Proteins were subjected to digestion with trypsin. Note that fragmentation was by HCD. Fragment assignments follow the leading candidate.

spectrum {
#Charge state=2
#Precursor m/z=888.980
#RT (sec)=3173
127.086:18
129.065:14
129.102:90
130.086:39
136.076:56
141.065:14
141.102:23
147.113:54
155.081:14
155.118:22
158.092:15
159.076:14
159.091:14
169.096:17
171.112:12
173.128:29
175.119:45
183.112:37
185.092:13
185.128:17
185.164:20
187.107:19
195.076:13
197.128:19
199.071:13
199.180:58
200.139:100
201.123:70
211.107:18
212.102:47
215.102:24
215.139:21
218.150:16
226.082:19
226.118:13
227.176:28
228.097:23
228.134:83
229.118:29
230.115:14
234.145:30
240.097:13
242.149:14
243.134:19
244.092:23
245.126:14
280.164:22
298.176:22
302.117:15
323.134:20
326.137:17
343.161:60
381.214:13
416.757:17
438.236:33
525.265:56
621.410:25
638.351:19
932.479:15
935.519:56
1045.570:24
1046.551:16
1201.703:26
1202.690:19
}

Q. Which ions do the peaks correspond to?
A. 147.113: y1, 234.145: y2, 381.214: y3, 438.236: y4, 525.265: y5, 638.351: y6, 935.519: y9, 227.176: b2, 129.102: y1-H2O, 130.086: y1-NH3, 1045.570: y10-H2O, 1046.551: y10-NH3, 199.180: a2, 280.164: int. PSL-H2O, 298.176: int. PSL

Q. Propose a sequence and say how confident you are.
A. LLSGTQNQPSLLSGFSK, probability 99%